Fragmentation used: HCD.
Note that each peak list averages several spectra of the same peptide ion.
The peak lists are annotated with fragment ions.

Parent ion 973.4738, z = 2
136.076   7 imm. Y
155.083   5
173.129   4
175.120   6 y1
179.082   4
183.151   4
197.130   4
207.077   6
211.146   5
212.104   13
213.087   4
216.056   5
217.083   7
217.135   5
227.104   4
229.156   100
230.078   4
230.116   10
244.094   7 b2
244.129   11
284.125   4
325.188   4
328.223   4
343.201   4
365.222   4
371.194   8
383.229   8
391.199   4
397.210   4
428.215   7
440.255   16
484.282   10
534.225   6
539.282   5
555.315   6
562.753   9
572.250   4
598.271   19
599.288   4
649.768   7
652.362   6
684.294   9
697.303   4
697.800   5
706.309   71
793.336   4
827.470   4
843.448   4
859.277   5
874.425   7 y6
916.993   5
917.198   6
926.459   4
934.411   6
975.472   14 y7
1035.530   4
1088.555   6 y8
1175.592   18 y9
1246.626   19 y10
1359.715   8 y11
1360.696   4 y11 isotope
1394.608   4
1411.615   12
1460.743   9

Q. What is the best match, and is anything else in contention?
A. NENQTLASITFQNYFR
Estimated probability: 99%
Close rivals: none

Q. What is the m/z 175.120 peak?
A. Ion y1 is the peak at m/z 175.120: the last residue (R), charge 1+.

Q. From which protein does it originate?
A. Protein translocase subunit SecA (secA, P10408), residues 367 to 382.

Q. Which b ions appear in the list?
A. b2.